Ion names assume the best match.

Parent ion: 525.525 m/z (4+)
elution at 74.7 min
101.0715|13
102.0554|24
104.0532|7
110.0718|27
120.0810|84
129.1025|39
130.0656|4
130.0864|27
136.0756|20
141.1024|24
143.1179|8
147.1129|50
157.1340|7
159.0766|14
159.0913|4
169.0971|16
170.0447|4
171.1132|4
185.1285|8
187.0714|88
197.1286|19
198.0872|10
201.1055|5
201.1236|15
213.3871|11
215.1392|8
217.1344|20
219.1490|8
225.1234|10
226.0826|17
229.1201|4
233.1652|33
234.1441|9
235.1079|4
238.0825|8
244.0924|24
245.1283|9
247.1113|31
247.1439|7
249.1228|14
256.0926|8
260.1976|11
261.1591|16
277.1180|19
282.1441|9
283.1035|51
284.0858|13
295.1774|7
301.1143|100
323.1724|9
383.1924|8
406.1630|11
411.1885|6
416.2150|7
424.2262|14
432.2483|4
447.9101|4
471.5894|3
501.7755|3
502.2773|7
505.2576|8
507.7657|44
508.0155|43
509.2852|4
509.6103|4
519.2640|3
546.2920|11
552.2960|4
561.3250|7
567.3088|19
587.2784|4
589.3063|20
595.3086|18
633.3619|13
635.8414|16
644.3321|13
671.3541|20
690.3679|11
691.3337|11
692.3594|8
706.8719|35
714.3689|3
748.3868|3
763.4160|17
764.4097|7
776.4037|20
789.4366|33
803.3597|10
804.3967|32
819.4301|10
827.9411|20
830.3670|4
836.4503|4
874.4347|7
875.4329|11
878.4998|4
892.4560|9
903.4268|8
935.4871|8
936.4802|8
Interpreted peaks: 101.07: Imm-Q; 102.06: Imm-E; 110.07: Imm-H; 120.08: Imm-F; 129.10: y1-H2O; 130.09: y1-NH3; 141.10: a2; 147.11: y1; 169.10: b2; 234.14: y2; 406.16: int(FEE); 424.23: y12^3+; 447.91: y13^3+; 471.59: y14^3+; 507.77: y19^4+; 508.02: y19^4+ isotope; 509.29: y15^3+; 552.30: y16^3+; 567.31: y11^2+; 595.31: y17^3+; 635.84: y12^2+; 644.33: y18^3+; 671.35: y13^2+; 706.87: y14^2+; 763.42: y15^2+; 804.40: b16-NH3^2+; 819.43: y16-NH3^2+; 827.94: y16^2+; 892.46: y17^2+
Peptide call: APFEEIAAHCGARASLLQSK
Match probability: 0.99
Formula: C91H147N27O28S | Theoretical neutral mass: 2098.0630 Da | Cleavages seen: 11 of 19 | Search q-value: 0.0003 | Taxon: Mus musculus | Residues the ladder does not order: C10-Q18

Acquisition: The specimen is from Mus musculus. The digesting enzyme was trypsin. Instrument used: Q Exactive HF. Fragmentation used: HCD.